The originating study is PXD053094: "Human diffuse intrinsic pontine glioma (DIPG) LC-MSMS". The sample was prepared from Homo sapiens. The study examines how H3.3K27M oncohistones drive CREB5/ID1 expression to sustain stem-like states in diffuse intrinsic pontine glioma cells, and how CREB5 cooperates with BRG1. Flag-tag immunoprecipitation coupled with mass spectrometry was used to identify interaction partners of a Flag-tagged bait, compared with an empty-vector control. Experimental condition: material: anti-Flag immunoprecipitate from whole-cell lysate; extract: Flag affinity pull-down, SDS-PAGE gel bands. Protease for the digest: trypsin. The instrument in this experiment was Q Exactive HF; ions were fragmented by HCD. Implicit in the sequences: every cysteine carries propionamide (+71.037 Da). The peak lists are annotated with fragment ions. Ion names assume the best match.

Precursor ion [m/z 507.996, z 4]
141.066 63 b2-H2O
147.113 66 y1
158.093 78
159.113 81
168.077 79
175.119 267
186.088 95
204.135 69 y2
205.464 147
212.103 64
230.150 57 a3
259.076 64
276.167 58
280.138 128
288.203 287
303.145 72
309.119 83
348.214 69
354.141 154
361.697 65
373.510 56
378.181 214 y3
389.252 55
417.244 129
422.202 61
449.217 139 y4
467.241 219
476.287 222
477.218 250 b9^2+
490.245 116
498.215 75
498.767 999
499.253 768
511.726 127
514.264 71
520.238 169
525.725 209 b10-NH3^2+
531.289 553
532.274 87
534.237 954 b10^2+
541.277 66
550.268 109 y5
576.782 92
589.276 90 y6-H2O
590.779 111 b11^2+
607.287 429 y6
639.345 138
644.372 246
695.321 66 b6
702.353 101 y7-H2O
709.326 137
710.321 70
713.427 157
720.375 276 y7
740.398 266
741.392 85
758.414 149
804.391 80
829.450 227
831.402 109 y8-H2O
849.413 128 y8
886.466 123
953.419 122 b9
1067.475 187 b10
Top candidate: TGVHHYSGNNIELGTACGK (0.99)
PTMs: only the fixed ones
Molecular formula: C85H133N27O29S
Share of listed intensity explained: 34%
Cleavages seen: 11 of 18
Precursor neutral mass: 2027.955 Da